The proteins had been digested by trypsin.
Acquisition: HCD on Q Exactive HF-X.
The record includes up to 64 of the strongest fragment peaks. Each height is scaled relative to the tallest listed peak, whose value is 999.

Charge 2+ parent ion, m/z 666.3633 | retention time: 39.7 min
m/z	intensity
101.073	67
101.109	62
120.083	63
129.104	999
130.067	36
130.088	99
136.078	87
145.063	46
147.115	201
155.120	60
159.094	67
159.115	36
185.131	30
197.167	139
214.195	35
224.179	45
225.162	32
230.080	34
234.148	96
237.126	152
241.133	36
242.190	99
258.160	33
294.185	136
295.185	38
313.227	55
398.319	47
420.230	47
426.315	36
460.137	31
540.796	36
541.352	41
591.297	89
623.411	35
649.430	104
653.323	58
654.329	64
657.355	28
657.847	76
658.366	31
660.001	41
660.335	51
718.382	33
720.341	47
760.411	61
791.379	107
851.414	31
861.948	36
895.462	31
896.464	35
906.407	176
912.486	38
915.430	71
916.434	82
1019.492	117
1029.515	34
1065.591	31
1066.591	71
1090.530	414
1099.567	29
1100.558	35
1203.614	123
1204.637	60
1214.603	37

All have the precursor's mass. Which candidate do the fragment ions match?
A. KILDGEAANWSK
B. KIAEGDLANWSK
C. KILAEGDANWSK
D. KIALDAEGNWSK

The answer is KIALDAEGNWSK, option D.

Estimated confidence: confident, 99%
Annotation: y1 147.115, y2 234.148, y3 420.230, y5 591.297, y6 720.341, y7 791.379, y8 906.407, y9 1019.492, y10 1090.530, y11 1203.614, b2 242.190, b3 313.227, b4 426.315, b9 912.486, y1-H2O 129.104, y1-NH3 130.088, b2-H2O 224.179, b2-NH3 225.162, b9-NH3 895.462, a1 101.109, a2 214.195, a4 398.319, precursor-H2O^2+ 657.355, precursor-NH3^2+ 657.847, immonium W 159.094, b9-NH3 isotope 896.464